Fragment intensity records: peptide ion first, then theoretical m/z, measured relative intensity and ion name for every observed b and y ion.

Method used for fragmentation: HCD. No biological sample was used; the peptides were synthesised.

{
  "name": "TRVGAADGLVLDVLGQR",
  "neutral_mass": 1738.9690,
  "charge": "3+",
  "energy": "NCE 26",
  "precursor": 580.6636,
  "peaks": {"175.119": [8, "y1+"], "237.145": [1, "y4++"], "258.156": [2, "b2+"], "278.664": [1, "b6++"], "286.679": [2, "y5++"], "303.178": [8, "y2+"], "336.177": [1, "b7++"], "344.193": [1, "y6++"], "357.224": [1, "b3+"], "360.199": [98, "y3+"], "364.688": [8, "b8++"], "400.735": [12, "y7++"], "414.246": [1, "b4+"], "421.230": [31, "b9++"], "450.269": [5, "y8++"], "470.764": [34, "b10++"], "473.283": [64, "y4+"], "485.283": [3, "b5+"], "506.811": [1, "y9++"], "527.306": [7, "b11++"], "556.320": [4, "b6+"], "572.352": [38, "y5+"], "584.820": [40, "b12++"], "634.354": [11, "b13++"], "671.347": [8, "b7+"], "687.378": [100, "y6+"], "690.896": [1, "b14++"], "719.407": [1, "b15++"], "728.369": [45, "b8+"], "741.917": [1, "y15++"], "783.436": [3, "b16++"], "800.462": [88, "y7+"], "841.453": [92, "b9+"], "899.531": [21, "y8+"], "940.521": [47, "b10+"], "1012.615": [1, "y9+"], "1053.605": [2, "b11+"], "1168.632": [10, "b12+"], "1267.700": [3, "b13+"]}
}

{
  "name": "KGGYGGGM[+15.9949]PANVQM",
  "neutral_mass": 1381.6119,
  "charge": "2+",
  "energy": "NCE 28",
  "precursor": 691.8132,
  "peaks": {"150.058": [8, "y1+"], "186.124": [9, "b2+"], "278.117": [53, "y2+"], "362.658": [10, "b8++"], "377.185": [9, "y3+"], "406.208": [6, "b4+"], "411.184": [10, "b9++"], "446.703": [25, "b10++"], "463.230": [3, "b5+"], "491.228": [3, "y4+"], "503.724": [45, "b11++"], "520.251": [2, "b6+"], "553.258": [100, "b12++"], "562.265": [3, "y5+"], "577.273": [6, "b7+"], "617.288": [8, "b13++"], "659.318": [23, "y6+"], "724.308": [80, "b8+"], "821.361": [3, "b9+"], "892.398": [32, "b10+"], "977.418": [3, "y10+"], "1006.441": [47, "b11+"], "1105.510": [59, "b12+"], "1233.568": [3, "b13+"]}
}

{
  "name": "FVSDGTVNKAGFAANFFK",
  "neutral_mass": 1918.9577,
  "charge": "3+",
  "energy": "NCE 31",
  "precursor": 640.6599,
  "peaks": {"147.113": [27, "y1+"], "247.144": [52, "b2+"], "294.181": [27, "y2+"], "334.176": [4, "b3+"], "422.721": [1, "y7++"], "441.250": [15, "y3+"], "449.203": [1, "b4+"], "550.798": [6, "y10++"], "555.293": [16, "y4+"], "607.819": [8, "y11++"], "626.330": [14, "y5+"], "657.354": [7, "y12++"], "697.367": [19, "y6+"], "706.341": [1, "b7+"], "707.878": [6, "y13++"], "736.388": [30, "y14++"], "740.365": [1, "b15++"], "793.902": [12, "y15++"], "837.418": [100, "y16++"], "844.435": [7, "y7+"], "886.952": [11, "y17++"], "901.457": [35, "y8+"], "972.494": [35, "y9+"], "1019.516": [2, "b10+"], "1076.537": [1, "b11+"], "1100.589": [9, "y10+"], "1214.632": [15, "y11+"], "1313.700": [3, "y12+"]}
}

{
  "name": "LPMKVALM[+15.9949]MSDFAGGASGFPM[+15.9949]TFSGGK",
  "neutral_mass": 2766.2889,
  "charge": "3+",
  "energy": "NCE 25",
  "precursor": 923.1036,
  "peaks": {"147.113": [9, "y1+"], "204.134": [3, "y2+"], "211.144": [8, "b2+"], "261.156": [10, "y3+"], "348.188": [23, "y4+"], "420.700": [27, "y8++"], "494.234": [7, "y9++"], "495.256": [9, "y5+"], "559.792": [4, "b10++"], "566.261": [8, "y11++"], "569.348": [6, "b5+"], "596.304": [11, "y6+"], "617.306": [27, "b11++"], "640.385": [10, "b6+"], "690.840": [14, "b12++"], "694.319": [9, "y15++"], "726.358": [14, "b13++"], "753.469": [10, "b7+"], "754.869": [8, "b14++"], "783.380": [13, "b15++"], "818.898": [10, "b16++"], "840.392": [100, "y8+"], "862.414": [8, "b17++"], "900.505": [10, "b8+"], "987.460": [18, "y9+"], "1031.545": [9, "b9+"], "1044.482": [39, "y10+"], "1118.577": [7, "b10+"], "1131.514": [47, "y11+"], "1202.551": [9, "y12+"], "1233.604": [15, "b11+"], "1259.573": [18, "y13+"], "1316.594": [42, "y14+"], "1380.672": [8, "b12+"], "1387.631": [11, "y15+"], "1451.709": [11, "b13+"]}
}

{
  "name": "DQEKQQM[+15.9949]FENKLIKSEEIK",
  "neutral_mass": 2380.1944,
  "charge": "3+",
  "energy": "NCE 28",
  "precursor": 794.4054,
  "peaks": {"147.113": [100, "y1+"], "244.093": [53, "b2+"], "260.197": [70, "y2+"], "373.135": [21, "b3+"], "389.239": [22, "y3+"], "605.314": [17, "y5+"], "733.409": [27, "y6+"], "846.493": [36, "y7+"], "876.964": [23, "y14++"], "940.993": [28, "y15++"], "959.577": [36, "y8+"], "996.988": [24, "b16++"], "1061.510": [22, "b17++"], "1069.562": [40, "y17++"], "1118.052": [22, "b18++"], "1180.494": [16, "b9+"]}
}

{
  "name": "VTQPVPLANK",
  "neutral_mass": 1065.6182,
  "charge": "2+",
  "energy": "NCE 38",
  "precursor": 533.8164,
  "peaks": {"147.113": [5, "y1+"], "201.123": [6, "b2+"], "261.156": [14, "y2+"], "271.668": [5, "y5++"], "329.182": [1, "b3+"], "332.193": [20, "y3+"], "369.729": [1, "y7++"], "426.235": [1, "b4+"], "445.277": [5, "y4+"], "525.303": [11, "b5+"], "542.330": [100, "y5+"], "641.398": [6, "y6+"], "738.451": [30, "y7+"], "967.557": [1, "y9+"]}
}

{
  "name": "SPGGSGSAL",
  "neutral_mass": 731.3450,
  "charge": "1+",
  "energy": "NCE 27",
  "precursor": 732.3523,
  "peaks": {"185.092": [33, "b2+"], "299.135": [47, "b4+"], "386.167": [50, "b5+"], "530.221": [49, "b7+"], "548.267": [45, "y7+"], "601.258": [100, "b8+"], "645.320": [100, "y8+"]}
}

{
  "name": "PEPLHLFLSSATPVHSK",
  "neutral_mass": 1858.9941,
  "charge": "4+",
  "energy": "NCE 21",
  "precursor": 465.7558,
  "peaks": {"227.103": [11, "b2+"], "234.145": [3, "y2+"], "284.166": [59, "y5++"], "287.653": [7, "b5++"], "334.690": [16, "y6++"], "344.195": [6, "b6++"], "371.204": [8, "y3+"], "417.729": [4, "b7++"], "437.239": [2, "b4+"], "470.272": [5, "y4+"], "474.271": [6, "b8++"], "475.261": [2, "y13+++"], "513.783": [3, "y10++"], "517.787": [7, "b9++"], "545.307": [12, "y15+++"], "561.303": [20, "b10++"], "567.325": [100, "y5+"], "574.298": [6, "b5+"], "587.317": [5, "y11++"], "588.321": [29, "y16+++"], "596.822": [28, "b11++"], "647.346": [9, "b12++"], "668.373": [6, "y6+"], "687.382": [3, "b6+"]}
}

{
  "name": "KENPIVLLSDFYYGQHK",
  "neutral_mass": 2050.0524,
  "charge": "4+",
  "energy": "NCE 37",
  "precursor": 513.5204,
  "peaks": {"147.113": [24, "y1+"], "258.145": [7, "b2+"], "284.172": [34, "y2+"], "291.666": [4, "b5++"], "341.200": [2, "b6++"], "372.188": [73, "b3+"], "469.241": [100, "b4+"], "469.252": [100, "y4+"], "471.727": [8, "y7++"], "529.241": [5, "y8++"], "572.757": [15, "y9++"], "582.325": [41, "b5+"], "629.299": [6, "y10++"], "632.315": [58, "y5+"], "681.393": [22, "b6+"], "794.477": [5, "b7+"], "795.378": [33, "y6+"], "942.447": [24, "y7+"], "1057.474": [16, "y8+"], "1144.506": [46, "y9+"], "1257.590": [12, "y10+"]}
}

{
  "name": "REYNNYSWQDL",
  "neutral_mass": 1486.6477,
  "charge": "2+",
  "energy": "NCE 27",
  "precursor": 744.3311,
  "peaks": {"132.102": [25, "y1+"], "247.129": [23, "y2+"], "375.187": [24, "y3+"], "563.257": [12, "b4+"], "677.300": [32, "b5+"], "840.363": [74, "b6+"], "927.396": [100, "b7+"], "1113.475": [75, "b8+"], "1241.533": [32, "b9+"], "1356.560": [12, "b10+"]}
}